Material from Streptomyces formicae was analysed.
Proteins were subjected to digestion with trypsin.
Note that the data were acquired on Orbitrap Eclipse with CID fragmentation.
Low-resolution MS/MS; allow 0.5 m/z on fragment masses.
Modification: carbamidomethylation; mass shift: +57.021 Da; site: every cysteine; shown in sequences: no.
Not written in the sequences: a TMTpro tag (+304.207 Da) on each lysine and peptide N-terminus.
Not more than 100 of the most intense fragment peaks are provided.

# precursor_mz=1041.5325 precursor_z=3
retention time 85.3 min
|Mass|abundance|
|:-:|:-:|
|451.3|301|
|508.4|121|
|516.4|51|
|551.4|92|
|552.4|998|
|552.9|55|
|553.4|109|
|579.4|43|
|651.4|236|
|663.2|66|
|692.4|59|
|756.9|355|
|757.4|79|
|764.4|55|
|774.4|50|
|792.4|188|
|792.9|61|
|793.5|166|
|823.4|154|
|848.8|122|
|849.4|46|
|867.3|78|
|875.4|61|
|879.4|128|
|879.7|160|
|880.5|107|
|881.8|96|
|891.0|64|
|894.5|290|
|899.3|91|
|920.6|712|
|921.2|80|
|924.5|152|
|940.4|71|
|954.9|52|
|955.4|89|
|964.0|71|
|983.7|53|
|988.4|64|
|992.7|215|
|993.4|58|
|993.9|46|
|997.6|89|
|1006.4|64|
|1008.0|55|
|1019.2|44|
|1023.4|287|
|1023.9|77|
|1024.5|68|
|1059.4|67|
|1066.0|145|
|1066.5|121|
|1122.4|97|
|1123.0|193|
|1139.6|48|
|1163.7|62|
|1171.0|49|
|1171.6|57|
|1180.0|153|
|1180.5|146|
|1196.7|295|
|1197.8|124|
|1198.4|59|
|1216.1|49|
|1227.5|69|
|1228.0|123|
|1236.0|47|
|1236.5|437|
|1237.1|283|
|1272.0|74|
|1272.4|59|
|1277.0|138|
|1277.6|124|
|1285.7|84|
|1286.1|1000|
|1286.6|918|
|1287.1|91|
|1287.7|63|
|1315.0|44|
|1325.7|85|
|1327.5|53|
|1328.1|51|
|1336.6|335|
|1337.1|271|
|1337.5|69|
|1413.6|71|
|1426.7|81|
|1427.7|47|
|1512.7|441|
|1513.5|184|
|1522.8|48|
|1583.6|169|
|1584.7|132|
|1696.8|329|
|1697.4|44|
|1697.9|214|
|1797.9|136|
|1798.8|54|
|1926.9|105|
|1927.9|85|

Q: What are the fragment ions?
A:
451.3	y1
552.4	y2
651.4	y3
764.4	y4
992.7	y6
1139.6	y7
1196.7	y8
1325.7	y9
1426.7	y10
823.4	b4
924.5	b5
1198.4	b8
1413.6	b10
1512.7	b11
756.9	b11++
1583.6	b12
792.4	b12++
1696.8	b13
848.8	b13++
1797.9	b14
899.3	b14++
1926.9	b15
964.0	b15++
1066.0	b17++
1123.0	b18++
1180.0	b19++
1236.5	b20++
1286.1	b21++
1336.6	b22++
1522.8	y11-NH3
983.7	b16-H2O++
1171.0	b19-H2O++
1277.0	b21-H2O++
508.4	a2
1197.8	y8 isotope
1427.7	y10 isotope
1513.5	b11 isotope
1584.7	b12 isotope
1798.8	b14 isotope
1927.9	b15 isotope

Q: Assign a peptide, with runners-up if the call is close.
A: ACTWTGGCTNVALTEGM(ox)IDLVTK
Probability correct: 99%

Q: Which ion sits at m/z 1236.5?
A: mz=1236.5; ion=b20++; description=the first 20 residues (ACTWTGGCTNVALTEGMIDL), charge 2+